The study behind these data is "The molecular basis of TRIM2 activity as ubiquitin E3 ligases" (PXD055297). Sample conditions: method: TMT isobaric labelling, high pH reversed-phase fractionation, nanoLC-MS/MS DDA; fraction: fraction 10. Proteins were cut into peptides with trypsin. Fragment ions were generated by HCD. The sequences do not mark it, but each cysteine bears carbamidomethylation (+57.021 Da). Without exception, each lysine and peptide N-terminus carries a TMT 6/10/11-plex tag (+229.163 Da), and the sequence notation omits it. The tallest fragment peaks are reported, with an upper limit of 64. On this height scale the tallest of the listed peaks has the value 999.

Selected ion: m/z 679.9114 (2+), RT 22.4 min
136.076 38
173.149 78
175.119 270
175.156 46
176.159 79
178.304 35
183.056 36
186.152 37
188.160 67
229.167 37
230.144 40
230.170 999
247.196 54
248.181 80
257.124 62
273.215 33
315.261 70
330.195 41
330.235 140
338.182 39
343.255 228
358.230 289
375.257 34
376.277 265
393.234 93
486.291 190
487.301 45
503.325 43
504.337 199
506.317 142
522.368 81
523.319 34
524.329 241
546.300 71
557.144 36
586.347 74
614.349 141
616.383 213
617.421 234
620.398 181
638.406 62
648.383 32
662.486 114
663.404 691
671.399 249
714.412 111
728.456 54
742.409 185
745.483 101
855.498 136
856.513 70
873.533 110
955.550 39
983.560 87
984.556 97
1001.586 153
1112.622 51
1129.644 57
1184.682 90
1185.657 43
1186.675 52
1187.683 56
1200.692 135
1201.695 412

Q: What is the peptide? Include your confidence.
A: QQQQLQK (confidence 0.95)

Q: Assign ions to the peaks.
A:
cleaved tag 230.170
a1 330.235
b1 358.230
y1 376.277
b2 486.291
y2 504.337
a3 586.347
b3 614.349
y3 617.421
parent-NH3^2 671.399
a4 714.412
y4-NH3 728.456
b4 742.409
y4 745.483
b5 855.498
y5-NH3 856.513
y5 873.533
b6 983.560
b6+i 984.556
y6 1001.586

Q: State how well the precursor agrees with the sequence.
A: The deviation from the calculated m/z of 679.9114 is -0.1 ppm.

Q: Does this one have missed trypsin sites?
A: No, none.

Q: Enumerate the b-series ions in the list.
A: b1, b2, b3, b4, b5 and b6.

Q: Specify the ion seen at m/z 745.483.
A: That's y4 at m/z 745.483, in other words the last 4 residues (QLQK), charge 1+.